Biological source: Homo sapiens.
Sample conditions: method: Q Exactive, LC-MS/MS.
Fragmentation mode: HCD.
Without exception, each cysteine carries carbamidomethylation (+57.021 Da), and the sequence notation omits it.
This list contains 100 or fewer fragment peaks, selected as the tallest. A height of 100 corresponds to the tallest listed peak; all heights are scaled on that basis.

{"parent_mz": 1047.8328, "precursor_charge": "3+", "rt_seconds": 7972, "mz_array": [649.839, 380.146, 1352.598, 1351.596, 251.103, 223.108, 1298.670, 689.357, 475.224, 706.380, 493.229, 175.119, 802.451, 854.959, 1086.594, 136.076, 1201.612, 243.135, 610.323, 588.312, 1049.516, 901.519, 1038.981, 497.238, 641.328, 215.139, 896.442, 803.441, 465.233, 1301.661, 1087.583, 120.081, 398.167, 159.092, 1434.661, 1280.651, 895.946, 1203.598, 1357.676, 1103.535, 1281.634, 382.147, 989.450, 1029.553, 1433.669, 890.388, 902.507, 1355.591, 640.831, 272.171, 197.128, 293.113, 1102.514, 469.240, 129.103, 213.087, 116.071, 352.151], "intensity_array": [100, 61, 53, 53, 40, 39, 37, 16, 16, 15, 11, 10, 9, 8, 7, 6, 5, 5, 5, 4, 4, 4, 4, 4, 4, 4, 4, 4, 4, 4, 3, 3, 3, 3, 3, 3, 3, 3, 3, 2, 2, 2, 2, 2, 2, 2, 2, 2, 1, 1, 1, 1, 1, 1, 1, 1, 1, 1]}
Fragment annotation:
- y1, 175.12
- y4, 475.22
- y5, 588.31
- y6, 689.36
- y7, 802.45
- y8, 901.52
- y9, 1029.55
- y10, 1086.59
- y11, 1201.61
- y12, 1298.67
- y12++, 649.84
- y13++, 706.38
- y16++, 895.95
- b13, 1351.60
- y12-H2O, 1280.65
- y12-NH3, 1281.63
- y12-H2O++, 640.83
- y12-NH3++, 641.33
- internal IT-H2O, 197.13
- internal PD, 213.09
- internal IT, 215.14
- internal SY-CO, 223.11
- internal EL, 243.14
- internal SY, 251.10
- internal YE, 293.11
- internal SYE, 380.15
- internal PDGQ, 398.17
- internal SYEL, 493.23
- internal PDGQV, 497.24
- internal PDGQVI, 610.32
- Y immonium, 136.08
- y16++ 13C, 896.44
- b13 13C, 1352.60
Best match: [Acetyl]-EMAMAASSSSVEKSYELPDGQVITIGNER (fairly high, 90%)
Mods: acetylation on the N-terminus
Formula: C131H213N35O50S2
Monoisotopic mass: 3140.4642 Da
Share of listed intensity explained: 89%
From protein: Putative beta-actin-like protein 3 (POTEKP, Q9BYX7)
Residues: 226-254
Neutral mass: 3140.477 Da
Order not fixed by the main ion series: E1-K13, S14-E16, G26-E28